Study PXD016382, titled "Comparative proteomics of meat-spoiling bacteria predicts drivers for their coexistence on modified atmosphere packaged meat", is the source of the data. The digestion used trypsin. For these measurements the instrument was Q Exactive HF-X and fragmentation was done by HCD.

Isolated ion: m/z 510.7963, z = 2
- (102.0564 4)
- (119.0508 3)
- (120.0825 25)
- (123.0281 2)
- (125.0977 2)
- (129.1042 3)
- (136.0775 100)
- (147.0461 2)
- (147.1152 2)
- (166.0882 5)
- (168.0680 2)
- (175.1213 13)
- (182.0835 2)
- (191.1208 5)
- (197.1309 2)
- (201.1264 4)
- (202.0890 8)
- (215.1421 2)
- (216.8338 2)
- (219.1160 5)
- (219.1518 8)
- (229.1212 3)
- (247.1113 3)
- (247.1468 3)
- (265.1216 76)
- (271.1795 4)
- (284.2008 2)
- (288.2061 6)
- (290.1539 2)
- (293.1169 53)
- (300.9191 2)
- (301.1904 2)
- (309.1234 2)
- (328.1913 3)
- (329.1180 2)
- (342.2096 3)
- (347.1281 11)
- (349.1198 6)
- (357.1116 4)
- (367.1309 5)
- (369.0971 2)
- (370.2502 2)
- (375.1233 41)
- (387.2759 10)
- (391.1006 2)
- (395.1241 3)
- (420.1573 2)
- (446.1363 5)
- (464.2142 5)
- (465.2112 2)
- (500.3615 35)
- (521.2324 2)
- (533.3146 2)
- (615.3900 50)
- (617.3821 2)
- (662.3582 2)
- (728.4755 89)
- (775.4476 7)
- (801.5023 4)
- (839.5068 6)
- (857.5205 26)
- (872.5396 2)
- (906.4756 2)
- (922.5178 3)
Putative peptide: YEIDLVLR [confident]
Modifications: none
Chemical formula: C47H77N11O14
Calculated mass: 1019.5651 Da
Precursor error: +12.6 ppm
Explained intensity: 69%
Bond coverage: 7 of 7
Precursor neutral mass: 1019.578 Da
Residues whose order the peaks leave open: none
Peak assignments: {"y1": 175.1213, "y2": 288.2061, "y3": 387.2759, "y4": 500.3615, "y5": 615.3900, "y6": 728.4755, "y7": 857.5205, "b2": 293.1169, "b4": 521.2324, "y2-17": 271.1795, "y3-17": 370.2502, "y7-18": 839.5068, "a2": 265.1216, "internal-ID-28": 201.1264, "internal-ID": 229.1212, "internal-DLV": 328.1913, "imm. E": 102.0564, "imm. Y": 136.0775}